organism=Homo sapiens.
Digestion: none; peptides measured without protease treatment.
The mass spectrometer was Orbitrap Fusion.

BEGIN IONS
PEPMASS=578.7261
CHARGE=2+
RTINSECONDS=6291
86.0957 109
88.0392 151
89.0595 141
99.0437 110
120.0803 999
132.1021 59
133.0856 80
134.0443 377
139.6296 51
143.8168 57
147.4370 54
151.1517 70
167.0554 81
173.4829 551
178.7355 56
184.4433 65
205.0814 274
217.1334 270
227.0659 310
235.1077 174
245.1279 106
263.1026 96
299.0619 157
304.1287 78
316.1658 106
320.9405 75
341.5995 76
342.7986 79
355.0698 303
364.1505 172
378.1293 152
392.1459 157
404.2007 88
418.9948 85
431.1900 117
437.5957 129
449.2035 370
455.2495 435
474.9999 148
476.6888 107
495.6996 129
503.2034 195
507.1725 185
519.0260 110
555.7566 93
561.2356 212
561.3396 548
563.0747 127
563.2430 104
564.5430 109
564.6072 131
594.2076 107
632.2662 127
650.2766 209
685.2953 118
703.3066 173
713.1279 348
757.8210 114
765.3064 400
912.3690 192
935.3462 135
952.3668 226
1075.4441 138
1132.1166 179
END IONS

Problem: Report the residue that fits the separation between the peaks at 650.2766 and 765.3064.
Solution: The peaks are 115.0298 apart, matching aspartate (D) with residue mass 115.0269.

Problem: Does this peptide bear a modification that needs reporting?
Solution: Yes. The peptide carries the following: acetylation on the N-terminus.

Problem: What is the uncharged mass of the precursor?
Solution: First m/z − 1.00728, then × 2: 1155.438 Da.

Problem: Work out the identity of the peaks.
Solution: 134.0443 (y1 +D), 205.0814 (y2 +A), 449.2035 (y4 +PF), 563.2430 (y5 +N), 650.2766 (y6 +S), 765.3064 (y7 +D), 912.3690 (y8 +F), 392.1459 (b3 +[+42.0106]-SDF), 507.1725 (b4 +D), 594.2076 (b5 +S), 952.3668 (b8 +NPF), 431.1900 (y4-H2O), 632.2662 (y6-H2O), 227.0659 (b2-H2O), 935.3462 (b8-NH3), 364.1505 (a3), 316.1658 (PFA internal), 378.1293 (DFD internal), 88.0392 (imm D), 120.0803 (imm F)

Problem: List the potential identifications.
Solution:
#1 [+42.0106]-SDFDSNPFAD: 0.99

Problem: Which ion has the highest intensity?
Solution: The ion imm F gives the peak at m/z 120.0803; it corresponds to the immonium ion of phenylalanine.

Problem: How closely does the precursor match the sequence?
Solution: Calculated m/z: 578.7251; error: +1.7 ppm.

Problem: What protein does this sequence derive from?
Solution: Secretory carrier-associated membrane protein 1 (SCAMP1, O15126), residues 2 to 11.